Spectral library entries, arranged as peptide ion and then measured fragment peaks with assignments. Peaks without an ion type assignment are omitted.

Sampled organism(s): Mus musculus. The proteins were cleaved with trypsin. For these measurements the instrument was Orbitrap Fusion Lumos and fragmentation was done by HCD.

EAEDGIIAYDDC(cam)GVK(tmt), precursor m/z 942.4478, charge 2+
#1 136.0756 = 0.129 = imm Y
#2 143.1178 = 0.056 = int(GI-CO)
#3 171.1128 = 0.060 = int(GI)
#4 173.0556 = 0.067 = int(DG)
#5 173.0920 = 0.086 = a2
#6 183.0763 = 0.173 = b2-H2O
#7 185.1284 = 0.053 = int(IA)
#8 201.0870 = 0.174 = b2
#9 227.0661 = 0.110 = int(ED-H2O)
#10 230.1700 = 0.519 = intact tag
#11 245.0768 = 0.118 = int(ED)
#12 284.0879 = 0.205 = int(EDG-H2O)
#13 286.1398 = 0.146 = int(DGI)
#14 302.0981 = 0.246 = int(EDG)
#15 312.1190 = 0.147 = b3-H2O
#16 316.1142 = 0.050 = int(AED)
#17 330.1298 = 0.064 = b3
#18 373.1353 = 0.134 = int(AEDG)
#19 376.2758 = 0.906 = y1
#20 415.1822 = 0.097 = int(EDGI)
#21 427.1461 = 0.113 = b4-H2O
#22 475.3442 = 0.185 = y2
#23 484.1673 = 0.189 = b5-H2O
#24 502.1780 = 0.109 = b5
#25 532.3661 = 0.336 = y3
#26 587.2678 = 0.148 = a6
#27 615.2617 = 0.063 = b6
#28 692.3964 = 0.653 = y4
#29 807.4233 = 0.560 = y5
#30 922.4501 = 0.514 = y6
#31 1085.5132 = 0.773 = y7
#32 1138.5389 = 0.063 = y8-H2O
#33 1156.5503 = 1.000 = y8
#34 1269.6350 = 0.730 = y9
#35 1439.7423 = 0.062 = y11
Match confidence: high

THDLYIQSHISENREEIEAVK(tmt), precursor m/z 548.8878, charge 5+
#1 136.0757 = 0.073 = imm Y
#2 201.1234 = 0.032 = int(IS)
#3 211.1190 = 0.027 = a2
#4 221.1033 = 0.023 = b2-H2O
#5 229.1183 = 0.027 = int(DL)
#6 230.1701 = 0.097 = intact tag
#7 239.1138 = 0.234 = b2
#8 253.0932 = 0.028 = int(HD)
#9 336.1303 = 0.026 = b3-H2O
#10 354.1411 = 0.100 = b3
#11 376.2759 = 1.000 = y1
#12 392.1819 = 0.058 = int(DLY)
#13 467.2251 = 0.055 = b4
#14 475.3444 = 0.223 = y2
#15 529.2388 = 0.029 = int(HDLY)
#16 546.3817 = 0.127 = y3
#17 630.2884 = 0.082 = b5
#18 651.6416 = 0.081 = b16^3
#19 743.3728 = 0.046 = b6
#20 770.4974 = 0.074 = y5-H2O
#21 871.4305 = 0.024 = b7
#22 940.4514 = 0.029 = b8-H2O
#23 958.4625 = 0.040 = b8
#24 976.9590 = 0.039 = b16^2
Match confidence: high